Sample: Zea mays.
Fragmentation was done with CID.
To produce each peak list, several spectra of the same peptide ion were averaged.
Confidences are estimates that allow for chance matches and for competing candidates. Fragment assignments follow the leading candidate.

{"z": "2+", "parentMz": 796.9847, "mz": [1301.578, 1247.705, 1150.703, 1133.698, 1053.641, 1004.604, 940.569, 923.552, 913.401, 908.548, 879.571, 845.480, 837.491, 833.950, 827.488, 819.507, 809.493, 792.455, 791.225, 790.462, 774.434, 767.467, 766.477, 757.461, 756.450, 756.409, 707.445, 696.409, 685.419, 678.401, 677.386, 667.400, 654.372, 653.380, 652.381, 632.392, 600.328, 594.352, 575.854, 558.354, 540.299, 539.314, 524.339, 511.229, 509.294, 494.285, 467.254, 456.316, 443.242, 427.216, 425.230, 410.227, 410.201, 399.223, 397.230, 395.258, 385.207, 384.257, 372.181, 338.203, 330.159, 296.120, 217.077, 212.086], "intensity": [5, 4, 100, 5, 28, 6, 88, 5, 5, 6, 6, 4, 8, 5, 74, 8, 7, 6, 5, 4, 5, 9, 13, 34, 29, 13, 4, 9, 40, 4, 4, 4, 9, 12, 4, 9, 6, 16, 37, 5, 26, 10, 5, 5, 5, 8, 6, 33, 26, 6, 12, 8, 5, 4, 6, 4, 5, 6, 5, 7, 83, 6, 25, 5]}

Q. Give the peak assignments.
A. 456.316 y4 | 685.419 y7 +GAT | 756.450 y8 +A | 827.488 y9 +A | 940.569 y10 +L | 1053.641 y11 +I | 1150.703 y12 +P | 575.854 y12^2+ | 632.392 y13^2+ +L | 217.077 b2 +SE | 330.159 b3 +L | 443.242 b4 +L | 540.299 b5 +P | 653.380 b6 +I | 766.477 b7 +L | 837.491 b8 +A | 908.548 b9 +A | 667.400 y7-H2O | 809.493 y9-H2O | 923.552 y10-NH3 | 1133.698 y12-NH3 | 425.230 b4-H2O | 819.507 b8-H2O | 395.258 internal-PILA | 767.467 b7 13C

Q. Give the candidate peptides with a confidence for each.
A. SELLPILAAGATPLVK
Confidence: 99%
Also possible: n/a

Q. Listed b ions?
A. b2, b3, b4, b5, b6, b7, b8 and b9.

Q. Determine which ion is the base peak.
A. What appears at m/z 1150.703 is y12, namely the last 12 residues (PILAAGATPLVK), charge 1+.

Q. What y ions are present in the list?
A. y4, y7, y8, y9, y10, y11, y12 and y13.